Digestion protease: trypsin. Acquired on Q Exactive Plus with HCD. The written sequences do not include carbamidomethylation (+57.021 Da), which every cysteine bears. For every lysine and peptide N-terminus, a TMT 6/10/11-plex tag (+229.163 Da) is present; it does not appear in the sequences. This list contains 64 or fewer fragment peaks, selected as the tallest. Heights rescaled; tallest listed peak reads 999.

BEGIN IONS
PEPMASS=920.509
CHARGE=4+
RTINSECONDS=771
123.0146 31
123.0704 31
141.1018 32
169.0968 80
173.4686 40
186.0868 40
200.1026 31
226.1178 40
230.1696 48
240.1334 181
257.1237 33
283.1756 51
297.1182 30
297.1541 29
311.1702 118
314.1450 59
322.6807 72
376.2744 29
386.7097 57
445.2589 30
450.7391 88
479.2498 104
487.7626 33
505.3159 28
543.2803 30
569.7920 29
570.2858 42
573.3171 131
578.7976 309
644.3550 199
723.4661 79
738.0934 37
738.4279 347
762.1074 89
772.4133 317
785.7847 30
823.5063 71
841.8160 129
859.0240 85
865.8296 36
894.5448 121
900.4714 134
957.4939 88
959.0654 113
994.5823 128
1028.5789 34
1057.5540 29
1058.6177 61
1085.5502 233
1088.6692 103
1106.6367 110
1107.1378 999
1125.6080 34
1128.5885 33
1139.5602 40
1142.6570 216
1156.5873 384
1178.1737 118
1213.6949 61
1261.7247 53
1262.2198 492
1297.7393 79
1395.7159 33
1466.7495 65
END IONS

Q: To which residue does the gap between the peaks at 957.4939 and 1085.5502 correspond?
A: The match is glutamine (Q): gap 128.0563, residue mass 128.0586.

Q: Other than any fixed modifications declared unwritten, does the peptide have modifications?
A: No modification to report.

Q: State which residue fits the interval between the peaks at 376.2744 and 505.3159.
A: The two peaks differ by 129.0415; this matches glutamate (E), residue mass 129.0426.

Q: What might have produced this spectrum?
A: SQQAQQGQAPAAAPQAEAAAEKPKEEK
Confidence in the match: 99%
Also possible: nothing close

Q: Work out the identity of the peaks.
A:
ion	m/z
y14²⁺	1107.14
y18²⁺	1262.22
b9	1156.59
y14³⁺	738.43
b5	772.41
b8	1085.55
y15²⁺	1142.66
b4	644.36
int. APA	240.13
b6	900.47
b3	573.32
y18³⁺	841.82
y12²⁺	994.58
y10²⁺	894.54
int. APAA	311.17
y16²⁺	1178.17
y11²⁺	959.07
y5	1088.67
y15³⁺	762.11
b7	957.49
y9²⁺	859.02
int. AP	169.10
y19²⁺	1297.74
y6²⁺	723.47
y8²⁺	823.51
b13	1466.75
y17²⁺	1213.69
y13²⁺	1058.62
int. QQG	314.15
intact tag	230.17
int. PQ	226.12
int. QG	186.09
b9-NH3	1139.56
int. QQ	257.12
b12	1395.72
a9	1128.59
int. AP-CO	141.10
int. QA	200.10
y16³⁺	785.78
b2	445.26
y1	376.27
a8	1057.55
int. QAP	297.15
y2	505.32

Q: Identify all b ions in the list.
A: b2, b3, b4, b5, b6, b7, b8, b9, b12 and b13.